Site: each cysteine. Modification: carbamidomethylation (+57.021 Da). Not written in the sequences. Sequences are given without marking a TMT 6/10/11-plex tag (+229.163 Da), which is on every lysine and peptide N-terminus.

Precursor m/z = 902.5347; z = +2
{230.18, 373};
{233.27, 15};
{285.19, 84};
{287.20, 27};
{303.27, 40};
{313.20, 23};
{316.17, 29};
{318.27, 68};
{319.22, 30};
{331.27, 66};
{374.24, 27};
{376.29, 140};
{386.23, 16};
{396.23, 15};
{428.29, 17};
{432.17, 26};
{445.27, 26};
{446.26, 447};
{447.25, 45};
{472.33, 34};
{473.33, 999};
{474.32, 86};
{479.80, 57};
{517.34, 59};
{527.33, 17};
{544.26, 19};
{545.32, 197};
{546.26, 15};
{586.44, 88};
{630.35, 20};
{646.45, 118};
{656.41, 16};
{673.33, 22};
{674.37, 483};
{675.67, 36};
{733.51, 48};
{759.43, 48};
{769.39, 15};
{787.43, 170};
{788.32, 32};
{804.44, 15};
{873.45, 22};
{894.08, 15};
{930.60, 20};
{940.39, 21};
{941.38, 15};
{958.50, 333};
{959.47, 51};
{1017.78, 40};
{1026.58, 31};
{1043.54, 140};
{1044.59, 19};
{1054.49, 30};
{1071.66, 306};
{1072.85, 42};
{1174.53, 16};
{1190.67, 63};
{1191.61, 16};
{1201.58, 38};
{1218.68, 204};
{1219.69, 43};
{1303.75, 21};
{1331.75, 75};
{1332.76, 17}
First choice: TDVEINGLFIPK 99%
PTMs: only the fixed ones
Formula: C78[13C]8H140N16[15N]2O23
Calculated mass: 1803.0548 Da
Mass error: +0.0 ppm
Share of listed intensity explained: 80%
From protein: Cytochrome P450 3A13 (Cyp3a13, Q64464)
Measured neutral mass: 1803.055 Da
Order not fixed by the main ion series: N6-G7
Assigned peaks: 303.27 a1 | 331.27 b1 | 376.29 y1 | 428.29 b2-H2O | 446.26 b2 | 447.25 b2 13C | 473.33 y2 | 474.32 y2 13C | 517.34 a3 | 527.33 b3-H2O | 545.32 b3 | 546.26 b3 13C | 586.44 y3 | 646.45 a4 | 674.37 b4 | 733.51 y4 | 759.43 a5 | 787.43 b5 | 788.32 b5 13C | 873.45 a6 | 958.50 b7 | 959.47 b7 13C | 1017.78 y7 | 1043.54 a8 | 1054.49 b8-NH3 | 1071.66 b8 | 1072.85 b8 13C | 1190.67 a9 | 1201.58 b9-NH3 | 1218.68 b9 | 1219.69 b9 13C | 1303.75 a10 | 1331.75 b10 | 1332.76 b10 13C

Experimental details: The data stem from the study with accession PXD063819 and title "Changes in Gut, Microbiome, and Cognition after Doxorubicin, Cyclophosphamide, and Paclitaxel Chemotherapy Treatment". The sample was obtained from Mus musculus. Cleavage enzyme: trypsin. The instrument was Orbitrap Eclipse. The fragment scans are low resolution (about ±0.5 m/z).